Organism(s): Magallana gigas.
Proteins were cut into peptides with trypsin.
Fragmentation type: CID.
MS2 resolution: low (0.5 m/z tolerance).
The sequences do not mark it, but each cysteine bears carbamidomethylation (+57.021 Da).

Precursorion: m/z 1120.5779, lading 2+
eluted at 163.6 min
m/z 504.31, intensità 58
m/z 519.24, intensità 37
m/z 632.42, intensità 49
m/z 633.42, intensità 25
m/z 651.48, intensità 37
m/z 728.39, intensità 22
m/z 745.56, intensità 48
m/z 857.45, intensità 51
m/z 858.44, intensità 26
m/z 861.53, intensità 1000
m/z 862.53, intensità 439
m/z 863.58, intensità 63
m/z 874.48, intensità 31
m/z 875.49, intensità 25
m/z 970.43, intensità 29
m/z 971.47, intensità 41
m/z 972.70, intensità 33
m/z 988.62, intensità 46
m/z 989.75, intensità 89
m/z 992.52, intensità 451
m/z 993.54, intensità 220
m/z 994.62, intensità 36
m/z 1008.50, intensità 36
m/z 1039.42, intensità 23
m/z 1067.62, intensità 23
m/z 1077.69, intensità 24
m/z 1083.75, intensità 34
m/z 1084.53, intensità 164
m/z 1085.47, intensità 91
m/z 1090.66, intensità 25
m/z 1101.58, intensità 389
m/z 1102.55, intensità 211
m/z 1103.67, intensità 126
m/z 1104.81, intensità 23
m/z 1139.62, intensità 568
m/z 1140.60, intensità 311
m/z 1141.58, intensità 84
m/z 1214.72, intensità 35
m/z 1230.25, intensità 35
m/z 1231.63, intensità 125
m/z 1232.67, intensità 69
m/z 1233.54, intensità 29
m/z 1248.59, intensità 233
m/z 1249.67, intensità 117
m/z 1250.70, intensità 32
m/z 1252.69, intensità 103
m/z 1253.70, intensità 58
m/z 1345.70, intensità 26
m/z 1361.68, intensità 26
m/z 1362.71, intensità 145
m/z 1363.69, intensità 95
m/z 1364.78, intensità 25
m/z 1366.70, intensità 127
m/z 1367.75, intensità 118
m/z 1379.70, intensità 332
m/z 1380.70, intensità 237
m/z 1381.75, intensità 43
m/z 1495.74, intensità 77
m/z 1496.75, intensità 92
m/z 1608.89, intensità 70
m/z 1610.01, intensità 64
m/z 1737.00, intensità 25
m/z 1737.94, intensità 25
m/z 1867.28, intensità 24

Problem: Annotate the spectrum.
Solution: 504.31 (y4), 519.24 (b4), 632.42 (b5), 651.48 (y5), 728.39 (b6-NH3), 857.45 (b7-NH3), 858.44 (b7-NH3 M+1), 861.53 (y7), 862.53 (y7 M+1), 874.48 (b7), 970.43 (b8-H2O), 971.47 (b8-NH3), 988.62 (b8), 992.52 (y8), 993.54 (y8 M+1), 1084.53 (b9-NH3), 1085.47 (b9-NH3 M+1), 1101.58 (b9), 1102.55 (b9 M+1), 1139.62 (y9), 1140.60 (y9 M+1), 1231.63 (b10-NH3), 1232.67 (b10-NH3 M+1), 1248.59 (b10), 1249.67 (b10 M+1), 1252.69 (y10), 1253.70 (y10 M+1), 1361.68 (b11-H2O), 1362.71 (b11-NH3), 1363.69 (b11-NH3 M+1), 1366.70 (y11), 1367.75 (y11 M+1), 1379.70 (b11), 1380.70 (b11 M+1), 1495.74 (y12), 1608.89 (y13), 1610.01 (y13 M+1), 1737.00 (b14), 1737.94 (b14 M+1)

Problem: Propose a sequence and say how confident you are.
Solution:
  NFQEILENIFMPLFEVTR | confident, 99%